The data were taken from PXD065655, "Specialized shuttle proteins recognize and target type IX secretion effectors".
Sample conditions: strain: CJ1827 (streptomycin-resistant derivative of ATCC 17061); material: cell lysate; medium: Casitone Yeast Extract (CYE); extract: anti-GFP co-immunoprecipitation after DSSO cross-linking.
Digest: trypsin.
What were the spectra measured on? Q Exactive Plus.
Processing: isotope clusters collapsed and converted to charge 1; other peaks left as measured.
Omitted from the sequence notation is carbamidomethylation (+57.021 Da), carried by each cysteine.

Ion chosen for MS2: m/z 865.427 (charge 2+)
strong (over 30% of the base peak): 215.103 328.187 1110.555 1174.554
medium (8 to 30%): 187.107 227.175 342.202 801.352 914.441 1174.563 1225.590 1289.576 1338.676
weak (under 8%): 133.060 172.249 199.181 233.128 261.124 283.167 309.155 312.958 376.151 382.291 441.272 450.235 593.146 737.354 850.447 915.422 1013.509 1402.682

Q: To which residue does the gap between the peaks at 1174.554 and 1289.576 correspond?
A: Gap: 115.022 | Match: aspartate (D) | Residue mass: 115.027

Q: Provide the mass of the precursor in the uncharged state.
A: The calculation (m/z − 1.00728) × 2 returns 1728.839 Da.

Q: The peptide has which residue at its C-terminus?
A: Arginine, symbol R.

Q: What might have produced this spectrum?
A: {"DVILDPYLGM(ox)FSTSR": 0.99}

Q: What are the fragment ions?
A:
y10	1174.554
y10-CH4SO	1110.555
b3	328.187
b2	215.103
y7	801.352
a2	187.107
int(ILD)	342.202
y11-CH4SO	1225.590
y11	1289.576
y8	914.441
y12-CH4SO	1338.676
int(IL)	227.175
y7-CH4SO	737.354
int(PY-CO)	233.128
int(PY)	261.124
y9-CH4SO	1013.509
b4	441.272
int(IL-CO)	199.181
y12	1402.682
y8-CH4SO	850.447
y4	450.235
int(DPY)	376.151